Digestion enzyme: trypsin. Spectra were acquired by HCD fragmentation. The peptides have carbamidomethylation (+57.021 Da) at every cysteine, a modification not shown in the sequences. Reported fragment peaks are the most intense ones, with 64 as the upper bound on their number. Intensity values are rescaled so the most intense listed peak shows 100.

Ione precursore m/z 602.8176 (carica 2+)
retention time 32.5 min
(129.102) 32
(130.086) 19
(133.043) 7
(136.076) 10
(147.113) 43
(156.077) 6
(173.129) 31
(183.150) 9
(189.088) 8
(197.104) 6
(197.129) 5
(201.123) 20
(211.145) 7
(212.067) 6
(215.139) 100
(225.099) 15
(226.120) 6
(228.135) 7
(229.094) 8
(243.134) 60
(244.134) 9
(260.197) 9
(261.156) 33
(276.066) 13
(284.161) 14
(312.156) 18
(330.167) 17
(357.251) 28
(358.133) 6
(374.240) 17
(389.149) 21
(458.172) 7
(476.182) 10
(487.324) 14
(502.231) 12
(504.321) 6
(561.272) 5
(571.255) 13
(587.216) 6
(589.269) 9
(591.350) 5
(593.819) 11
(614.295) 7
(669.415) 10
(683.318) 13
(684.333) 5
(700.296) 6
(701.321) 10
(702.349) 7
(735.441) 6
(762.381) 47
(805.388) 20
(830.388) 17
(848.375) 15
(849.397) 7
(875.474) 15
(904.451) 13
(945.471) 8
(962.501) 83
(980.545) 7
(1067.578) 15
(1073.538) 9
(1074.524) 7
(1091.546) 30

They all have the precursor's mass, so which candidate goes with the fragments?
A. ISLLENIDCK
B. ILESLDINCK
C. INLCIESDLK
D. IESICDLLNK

The answer is D.

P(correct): 0.99
Interpreted peaks: 129.102 = y1-H2O, 130.086 = y1-NH3, 133.043 = immonium C(cam), 147.113 = y1, 173.129 = int SI-CO, 201.123 = int SI, 215.139 = a2, 228.135 = int LN, 243.134 = b2, 261.156 = y2, 276.066 = int CD, 312.156 = b3-H2O, 330.167 = b3, 374.240 = y3, 389.149 = int ICD, 476.182 = int SICD, 487.324 = y4, 502.231 = int ICDL, 593.819 = precursor-H2O^2, 700.296 = b6-H2O, 762.381 = y6, 875.474 = y7, 945.471 = y8-NH3, 962.501 = y8, 1073.538 = y9-H2O, 1074.524 = y9-NH3, 1091.546 = y9